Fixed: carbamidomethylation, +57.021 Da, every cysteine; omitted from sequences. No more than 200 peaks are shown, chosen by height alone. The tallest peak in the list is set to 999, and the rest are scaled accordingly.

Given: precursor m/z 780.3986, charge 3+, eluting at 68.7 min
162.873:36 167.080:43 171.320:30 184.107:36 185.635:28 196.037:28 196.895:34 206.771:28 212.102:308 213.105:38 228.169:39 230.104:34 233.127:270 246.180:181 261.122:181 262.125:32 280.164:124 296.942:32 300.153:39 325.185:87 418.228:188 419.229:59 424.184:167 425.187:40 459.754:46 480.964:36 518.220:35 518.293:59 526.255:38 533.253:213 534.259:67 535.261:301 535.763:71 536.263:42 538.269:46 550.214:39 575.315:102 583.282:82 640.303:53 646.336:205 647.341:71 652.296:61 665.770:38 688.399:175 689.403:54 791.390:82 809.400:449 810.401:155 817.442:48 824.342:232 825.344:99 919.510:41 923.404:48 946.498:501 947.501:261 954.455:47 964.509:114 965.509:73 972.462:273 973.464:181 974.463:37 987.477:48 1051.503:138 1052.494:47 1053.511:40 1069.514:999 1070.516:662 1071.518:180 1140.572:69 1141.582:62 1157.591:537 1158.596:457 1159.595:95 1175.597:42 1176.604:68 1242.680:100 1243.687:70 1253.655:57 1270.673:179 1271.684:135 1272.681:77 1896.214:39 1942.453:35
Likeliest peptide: none found
Observed mass: 2338.174 Da

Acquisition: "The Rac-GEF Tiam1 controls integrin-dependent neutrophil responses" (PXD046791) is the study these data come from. The biological material was derived from Mus musculus. Conditions of this sample: material: neutrophils; treatment: fMLP; bait GST-Rac1-G15A; extract: GST-Rac1-G15A pull-down, high-pH reversed-phase fractions. Protein digestion was performed with trypsin. Run on Orbitrap Fusion Lumos, fragmented with HCD.